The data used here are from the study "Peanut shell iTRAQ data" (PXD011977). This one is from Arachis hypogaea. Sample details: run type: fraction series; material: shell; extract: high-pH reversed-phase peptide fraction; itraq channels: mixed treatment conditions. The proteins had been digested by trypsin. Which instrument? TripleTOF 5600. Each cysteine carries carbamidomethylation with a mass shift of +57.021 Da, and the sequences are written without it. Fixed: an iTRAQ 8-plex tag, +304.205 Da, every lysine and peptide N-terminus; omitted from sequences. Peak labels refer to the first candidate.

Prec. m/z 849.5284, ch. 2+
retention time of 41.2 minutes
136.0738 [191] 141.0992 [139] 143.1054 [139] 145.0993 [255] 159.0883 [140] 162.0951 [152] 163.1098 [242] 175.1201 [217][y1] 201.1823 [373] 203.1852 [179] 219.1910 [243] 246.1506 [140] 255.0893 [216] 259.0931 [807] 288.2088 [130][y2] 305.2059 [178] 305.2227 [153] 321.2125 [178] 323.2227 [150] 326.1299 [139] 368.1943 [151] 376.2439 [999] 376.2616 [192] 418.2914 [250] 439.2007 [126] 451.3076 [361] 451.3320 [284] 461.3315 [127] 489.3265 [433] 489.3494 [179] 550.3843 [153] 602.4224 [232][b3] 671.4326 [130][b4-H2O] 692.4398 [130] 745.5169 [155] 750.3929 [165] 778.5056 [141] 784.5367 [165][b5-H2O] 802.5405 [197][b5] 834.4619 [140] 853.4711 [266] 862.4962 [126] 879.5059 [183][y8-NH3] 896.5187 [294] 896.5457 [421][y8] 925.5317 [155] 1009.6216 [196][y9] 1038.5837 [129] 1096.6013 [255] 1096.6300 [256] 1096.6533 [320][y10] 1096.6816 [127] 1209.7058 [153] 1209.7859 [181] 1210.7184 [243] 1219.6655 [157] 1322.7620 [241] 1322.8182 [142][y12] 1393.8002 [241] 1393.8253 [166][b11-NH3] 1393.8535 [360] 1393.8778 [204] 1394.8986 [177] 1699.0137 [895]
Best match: AIISLPVIGQNLR
Confidence in the match: 99%
Not ruled out: nothing close
Mods: only the fixed ones | Monoisotopic mass: 1697.0506 Da | Mass error: -4.9 ppm | Backbone bonds with an ion: 6 of 12 | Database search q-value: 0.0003 | Protein: C3HC-type domain-containing protein (Ahy_A01g000312, A0A445EK61) | Position in protein: 400-412 | Species: Arachis hypogaea | Precursor neutral mass: 1697.042 Da